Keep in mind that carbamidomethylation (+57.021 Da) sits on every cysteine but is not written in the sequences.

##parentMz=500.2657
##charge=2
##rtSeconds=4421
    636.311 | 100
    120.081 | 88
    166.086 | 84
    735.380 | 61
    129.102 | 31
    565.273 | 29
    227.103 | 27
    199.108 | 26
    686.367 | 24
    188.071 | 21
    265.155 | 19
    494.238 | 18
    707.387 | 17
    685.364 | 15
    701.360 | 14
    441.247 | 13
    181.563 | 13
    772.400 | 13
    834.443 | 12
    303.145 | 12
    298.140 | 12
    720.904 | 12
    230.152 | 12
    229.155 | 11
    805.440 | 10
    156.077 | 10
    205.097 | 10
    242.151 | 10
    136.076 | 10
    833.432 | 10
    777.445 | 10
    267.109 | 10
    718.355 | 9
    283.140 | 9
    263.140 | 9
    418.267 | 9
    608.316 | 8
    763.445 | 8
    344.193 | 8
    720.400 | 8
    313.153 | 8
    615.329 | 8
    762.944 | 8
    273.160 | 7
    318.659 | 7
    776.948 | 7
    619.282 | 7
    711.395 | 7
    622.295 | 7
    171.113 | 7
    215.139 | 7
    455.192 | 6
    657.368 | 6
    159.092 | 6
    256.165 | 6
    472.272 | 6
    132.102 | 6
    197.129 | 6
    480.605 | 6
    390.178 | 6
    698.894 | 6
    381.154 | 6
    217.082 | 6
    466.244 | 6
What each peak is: 166.086: y1 | 265.155: y2 | 267.109: b2 | 381.154: b3 | 494.238: b4 | 565.273: b5 | 283.140: b5^2+ | 636.311: b6 | 318.659: b6^2+ | 735.380: b7 | 834.443: b8 | 619.282: b6-NH3 | 718.355: b7-NH3 | 466.244: a4 | 608.316: a6 | 707.387: a7 | 171.113: internal-AV | 242.151: internal-AAV | 256.165: internal-IAA | 120.081: Imm-F
Peptide: HENIAAVVF
Est. probability: 0.99
Calculated mass: 998.5185 Da; Bonds covered: 7 of 8

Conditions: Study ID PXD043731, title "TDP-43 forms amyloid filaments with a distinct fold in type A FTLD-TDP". The biological material was derived from Homo sapiens. Proteolytic enzyme: chymotrypsin. Instrument and fragmentation method: Orbitrap Eclipse, HCD.